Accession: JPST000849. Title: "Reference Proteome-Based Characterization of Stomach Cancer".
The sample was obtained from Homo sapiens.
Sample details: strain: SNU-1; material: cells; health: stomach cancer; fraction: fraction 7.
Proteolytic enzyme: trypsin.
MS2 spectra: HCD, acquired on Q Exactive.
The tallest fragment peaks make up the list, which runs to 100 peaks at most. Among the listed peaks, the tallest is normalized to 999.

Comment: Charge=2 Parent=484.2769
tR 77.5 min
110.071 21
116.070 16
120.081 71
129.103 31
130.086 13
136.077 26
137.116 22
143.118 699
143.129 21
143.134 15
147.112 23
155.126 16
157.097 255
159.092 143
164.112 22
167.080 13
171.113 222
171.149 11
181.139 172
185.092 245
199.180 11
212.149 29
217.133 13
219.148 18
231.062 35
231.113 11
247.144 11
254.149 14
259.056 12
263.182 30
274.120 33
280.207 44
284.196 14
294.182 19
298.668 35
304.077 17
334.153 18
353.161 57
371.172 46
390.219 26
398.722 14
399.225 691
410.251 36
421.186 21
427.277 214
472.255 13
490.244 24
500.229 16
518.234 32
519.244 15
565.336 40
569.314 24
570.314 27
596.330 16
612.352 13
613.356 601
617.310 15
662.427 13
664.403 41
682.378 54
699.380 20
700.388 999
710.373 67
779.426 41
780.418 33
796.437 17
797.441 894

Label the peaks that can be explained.
* 120.081 = immonium F
* 143.118 = a2
* 157.097 = internal-PS-28
* 159.092 = immonium W
* 164.112 = y1-17
* 167.080 = internal-PS-18
* 171.113 = b2
* 181.139 = y1
* 185.092 = internal-PS
* 219.148 = internal-FV-28
* 247.144 = internal-FV
* 263.182 = y2-17
* 274.120 = internal-SW
* 280.207 = y2
* 298.668 = y4-17^2
* 334.153 = internal-WF
* 353.161 = internal-PSW-18
* 371.172 = internal-PSW
* 390.219 = y6-18^2
* 399.225 = y6^2
* 410.251 = y3-17
* 421.186 = internal-SWF
* 427.277 = y3
* 596.330 = y4-17
* 613.356 = y4
* 617.310 = internal-PSWFV
* 682.378 = y5-18
* 700.388 = y5
* 779.426 = y6-18
* 780.418 = y6-17
* 797.441 = y6

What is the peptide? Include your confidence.
AVPSWFVR[Label:13C(6)], confident, 99%